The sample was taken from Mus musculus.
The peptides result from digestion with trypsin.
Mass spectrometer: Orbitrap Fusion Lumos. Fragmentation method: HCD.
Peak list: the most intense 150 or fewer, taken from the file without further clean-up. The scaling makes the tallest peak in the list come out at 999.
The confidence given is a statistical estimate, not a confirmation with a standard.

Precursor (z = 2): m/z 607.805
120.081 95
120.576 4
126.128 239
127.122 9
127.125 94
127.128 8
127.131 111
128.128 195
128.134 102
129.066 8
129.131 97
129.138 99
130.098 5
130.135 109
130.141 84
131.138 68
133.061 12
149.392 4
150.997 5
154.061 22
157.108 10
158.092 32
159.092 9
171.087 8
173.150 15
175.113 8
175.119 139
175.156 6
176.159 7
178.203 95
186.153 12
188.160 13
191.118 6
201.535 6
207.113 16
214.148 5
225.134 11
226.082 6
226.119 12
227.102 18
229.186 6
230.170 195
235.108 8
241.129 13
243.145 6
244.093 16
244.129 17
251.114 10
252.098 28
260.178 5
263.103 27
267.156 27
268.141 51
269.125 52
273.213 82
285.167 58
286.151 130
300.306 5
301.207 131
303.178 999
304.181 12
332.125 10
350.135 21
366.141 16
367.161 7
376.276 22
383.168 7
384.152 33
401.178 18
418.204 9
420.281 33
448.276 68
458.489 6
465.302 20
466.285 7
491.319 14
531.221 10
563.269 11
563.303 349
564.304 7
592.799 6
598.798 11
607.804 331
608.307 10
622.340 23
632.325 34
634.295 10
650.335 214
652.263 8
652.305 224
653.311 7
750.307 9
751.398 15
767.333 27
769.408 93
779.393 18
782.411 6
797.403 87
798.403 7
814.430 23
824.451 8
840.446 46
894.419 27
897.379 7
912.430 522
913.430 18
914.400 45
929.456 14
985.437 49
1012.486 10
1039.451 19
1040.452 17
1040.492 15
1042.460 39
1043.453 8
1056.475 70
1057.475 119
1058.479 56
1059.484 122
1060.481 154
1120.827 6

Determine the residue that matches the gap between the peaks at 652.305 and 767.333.
Gap of 115.028 observed, consistent with residue mass 115.027 for aspartate (D).

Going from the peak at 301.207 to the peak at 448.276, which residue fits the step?
The spacing comes out at 147.069. That corresponds to phenylalanine (F), residue mass 147.068.

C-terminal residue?
Residue: arginine (R).

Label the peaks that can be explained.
{"120.08": "imm. F", "126.13": "reporter", "127.12": "reporter", "127.13": "reporter", "127.13": "reporter", "127.13": "reporter", "128.13": "reporter", "128.13": "reporter", "129.13": "reporter", "129.14": "reporter", "130.14": "reporter", "130.14": "reporter", "131.14": "reporter", "157.11": "y1-H2O", "158.09": "y1-NH3", "175.12": "y1", "207.11": "SF-CO internal", "230.17": "tag ion", "235.11": "SF internal", "244.09": "DQ internal", "263.10": "FD internal", "273.21": "a1", "285.17": "y2-H2O", "286.15": "y2-NH3", "301.21": "b1", "303.18": "y2", "304.18": "y2 M+1", "332.13": "FDS-H2O internal", "350.14": "FDS internal", "401.18": "y3-NH3", "418.20": "y3", "420.28": "a2", "448.28": "b2", "563.30": "b3", "564.30": "b3 M+1", "598.80": "prec-H2O++", "607.80": "prec++", "608.31": "prec++ M+1", "622.34": "a4", "632.33": "b4-H2O", "634.30": "y5-H2O", "650.34": "b4", "652.31": "y5", "653.31": "y5 M+1", "750.31": "y6-NH3", "767.33": "y6", "769.41": "a5", "779.39": "b5-H2O", "797.40": "b5", "798.40": "b5 M+1", "894.42": "b6-H2O", "897.38": "y7-NH3", "912.43": "b6", "913.43": "b6 M+1", "914.40": "y7", "1040.49": "b7"}

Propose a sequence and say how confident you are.
(tmt)-AFDSFDQR
Certainty: confident
Other contenders: -

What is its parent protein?
Intracellular hyaluronan-binding protein 4 (Habp4, Q9JKS5), residues 203 to 210.

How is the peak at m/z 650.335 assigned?
The peak at m/z 650.335 is b4: the first 4 residues (AFDS), charge 1+.

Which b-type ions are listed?
b1, b2, b3, b4, b5, b6 and b7.

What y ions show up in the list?
y1, y2, y3, y5, y6 and y7.